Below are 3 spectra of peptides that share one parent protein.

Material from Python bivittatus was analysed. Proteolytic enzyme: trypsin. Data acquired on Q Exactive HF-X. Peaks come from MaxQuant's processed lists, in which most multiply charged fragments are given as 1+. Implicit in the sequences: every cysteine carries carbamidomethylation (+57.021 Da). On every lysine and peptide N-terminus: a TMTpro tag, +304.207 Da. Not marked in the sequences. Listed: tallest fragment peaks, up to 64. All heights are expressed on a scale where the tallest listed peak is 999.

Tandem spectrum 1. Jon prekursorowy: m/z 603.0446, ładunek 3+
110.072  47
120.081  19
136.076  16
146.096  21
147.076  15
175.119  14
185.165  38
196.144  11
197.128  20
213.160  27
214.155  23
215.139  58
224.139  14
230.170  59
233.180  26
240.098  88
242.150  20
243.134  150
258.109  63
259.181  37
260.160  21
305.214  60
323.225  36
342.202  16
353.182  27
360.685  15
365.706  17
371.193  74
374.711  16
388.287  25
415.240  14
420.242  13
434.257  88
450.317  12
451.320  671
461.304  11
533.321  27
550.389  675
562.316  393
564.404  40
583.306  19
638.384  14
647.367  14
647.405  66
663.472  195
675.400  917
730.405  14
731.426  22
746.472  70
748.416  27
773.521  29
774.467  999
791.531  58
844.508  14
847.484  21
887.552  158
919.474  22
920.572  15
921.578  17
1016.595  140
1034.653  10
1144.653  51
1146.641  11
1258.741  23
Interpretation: EQLVLEQLVK
Estimated probability: 0.99
Interpreted peaks: 185.165 = int LV-CO, 213.160 = int LV, 214.155 = int QL-CO, 215.139 = int LE-CO, 240.098 = int EQ-H2O, 242.150 = int QL, 243.134 = int LE, 258.109 = int EQ, 305.214 = whole tag, 342.202 = int VLE, 353.182 = int LEQ-H2O, 371.193 = int LEQ, 434.257 = b1, 451.320 = y1, 550.389 = y2, 562.316 = b2, 647.405 = a3, 663.472 = y3, 675.400 = b3, 746.472 = a4, 773.521 = y4-H2O, 774.467 = b4, 791.531 = y4, 887.552 = b5, 920.572 = y5, 921.578 = y5 M+1, 1016.595 = b6, 1144.653 = b7

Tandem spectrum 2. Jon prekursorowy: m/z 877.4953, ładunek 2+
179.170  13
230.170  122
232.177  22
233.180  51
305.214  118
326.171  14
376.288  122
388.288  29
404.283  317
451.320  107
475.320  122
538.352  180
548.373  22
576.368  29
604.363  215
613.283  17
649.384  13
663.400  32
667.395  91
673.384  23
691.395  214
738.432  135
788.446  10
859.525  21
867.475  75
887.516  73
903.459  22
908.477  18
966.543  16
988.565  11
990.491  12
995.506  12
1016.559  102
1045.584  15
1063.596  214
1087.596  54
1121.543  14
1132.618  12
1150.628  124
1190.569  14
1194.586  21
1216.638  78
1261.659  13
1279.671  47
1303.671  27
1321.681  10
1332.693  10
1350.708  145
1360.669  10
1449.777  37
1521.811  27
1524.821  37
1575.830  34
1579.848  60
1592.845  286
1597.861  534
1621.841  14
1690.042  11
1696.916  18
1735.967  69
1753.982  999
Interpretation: VAESPVEAESK
Estimated probability: 0.99
Interpreted peaks: 305.214 = whole tag, 326.171 = int PVE, 376.288 = a1, 404.283 = b1, 451.320 = y1, 475.320 = b2, 538.352 = y2, 576.368 = a3, 604.363 = b3, 613.283 = int PVEAES, 649.384 = y3-H2O, 663.400 = a4, 667.395 = y3, 673.384 = b4-H2O, 691.395 = b4, 738.432 = y4, 788.446 = b5, 859.525 = a6, 867.475 = y5, 887.516 = b6, 966.543 = y6, 988.565 = a7, 1016.559 = b7, 1045.584 = y7-H2O, 1063.596 = y7, 1087.596 = b8, 1132.618 = y8-H2O, 1150.628 = y8, 1216.638 = b9, 1261.659 = y9-H2O, 1279.671 = y9, 1303.671 = b10, 1332.693 = y10-H2O, 1350.708 = y10, 1753.982 = precursor

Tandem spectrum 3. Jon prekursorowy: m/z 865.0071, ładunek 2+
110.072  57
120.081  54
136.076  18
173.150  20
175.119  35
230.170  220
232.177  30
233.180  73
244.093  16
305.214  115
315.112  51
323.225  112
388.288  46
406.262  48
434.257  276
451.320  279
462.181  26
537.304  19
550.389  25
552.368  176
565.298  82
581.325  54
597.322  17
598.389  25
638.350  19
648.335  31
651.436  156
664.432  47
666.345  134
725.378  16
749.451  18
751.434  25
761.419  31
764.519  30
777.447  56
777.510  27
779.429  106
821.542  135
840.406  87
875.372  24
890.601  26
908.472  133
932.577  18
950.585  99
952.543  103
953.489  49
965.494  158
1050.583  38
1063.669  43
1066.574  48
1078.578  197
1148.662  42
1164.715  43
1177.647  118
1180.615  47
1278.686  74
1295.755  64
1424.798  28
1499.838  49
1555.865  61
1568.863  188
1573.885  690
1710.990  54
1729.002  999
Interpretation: EMTIEGIVTK
Estimated probability: 0.99
Interpreted peaks: 305.214 = whole tag, 406.262 = a1, 434.257 = b1, 451.320 = y1, 537.304 = a2, 552.368 = y2, 565.298 = b2, 638.350 = a3, 648.335 = b3-H2O, 651.436 = y3, 666.345 = b3, 751.434 = a4, 761.419 = b4-H2O, 764.519 = y4, 779.429 = b4, 821.542 = y5, 908.472 = b5, 932.577 = y6-H2O, 950.585 = y6, 965.494 = b6, 1050.583 = a7, 1063.669 = y7, 1078.578 = b7, 1164.715 = y8, 1177.647 = b8, 1278.686 = b9, 1295.755 = y9, 1729.002 = precursor

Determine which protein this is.
A-kinase anchor protein 12 isoform X1 (AKAP12, A0A9F3QTQ0).